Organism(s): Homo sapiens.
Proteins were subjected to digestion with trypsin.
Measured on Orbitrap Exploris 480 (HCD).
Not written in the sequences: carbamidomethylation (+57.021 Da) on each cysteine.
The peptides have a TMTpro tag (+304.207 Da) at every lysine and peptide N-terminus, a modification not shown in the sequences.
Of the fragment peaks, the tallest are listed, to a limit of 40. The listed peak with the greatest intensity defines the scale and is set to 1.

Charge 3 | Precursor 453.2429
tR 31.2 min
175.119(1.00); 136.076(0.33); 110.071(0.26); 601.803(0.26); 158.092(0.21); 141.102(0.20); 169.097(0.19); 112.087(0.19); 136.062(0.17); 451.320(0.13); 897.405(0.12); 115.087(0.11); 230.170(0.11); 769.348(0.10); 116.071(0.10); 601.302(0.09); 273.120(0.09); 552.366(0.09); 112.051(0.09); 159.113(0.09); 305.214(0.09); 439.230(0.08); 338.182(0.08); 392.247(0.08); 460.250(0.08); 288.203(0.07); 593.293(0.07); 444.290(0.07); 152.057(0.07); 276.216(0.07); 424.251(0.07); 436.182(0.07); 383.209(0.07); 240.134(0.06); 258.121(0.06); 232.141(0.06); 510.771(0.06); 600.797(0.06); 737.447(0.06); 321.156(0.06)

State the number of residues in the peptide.
A total of 8 residues.

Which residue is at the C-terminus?
Arginine, written R.

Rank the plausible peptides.
RQSNETYR
Posterior probability: 99%

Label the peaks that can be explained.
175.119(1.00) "y1"; 136.076(0.33) "immonium Y"; 110.071(0.26) "?"; 601.803(0.26) "?"; 158.092(0.21) "y1-NH3"; 141.102(0.20) "?"; 169.097(0.19) "?"; 112.087(0.19) "immonium R-NH3"; 136.062(0.17) "?"; 451.320(0.13) "?"; 897.405(0.12) "y7"; 115.087(0.11) "?"; 230.170(0.11) "?"; 769.348(0.10) "y6"; 116.071(0.10) "?"; 601.302(0.09) "?"; 273.120(0.09) "?"; 552.366(0.09) "?"; 112.051(0.09) "?"; 159.113(0.09) "?"; 305.214(0.09) "cleaved tag"; 439.230(0.08) "y3"; 338.182(0.08) "y2"; 392.247(0.08) "?"; 460.250(0.08) "b5++"; 288.203(0.07) "?"; 593.293(0.07) "?"; 444.290(0.07) "?"; 152.057(0.07) "?"; 276.216(0.07) "?"; 424.251(0.07) "?"; 436.182(0.07) "?"; 383.209(0.07) "?"; 240.134(0.06) "?"; 258.121(0.06) "?"; 232.141(0.06) "?"; 510.771(0.06) "b6++"; 600.797(0.06) "?"; 737.447(0.06) "?"; 321.156(0.06) "y2-NH3"

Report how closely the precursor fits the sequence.
Computed m/z 453.2430, giving -0.1 ppm error.

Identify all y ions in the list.
y1, y2, y3, y6 and y7.

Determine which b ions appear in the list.
b5 and b6.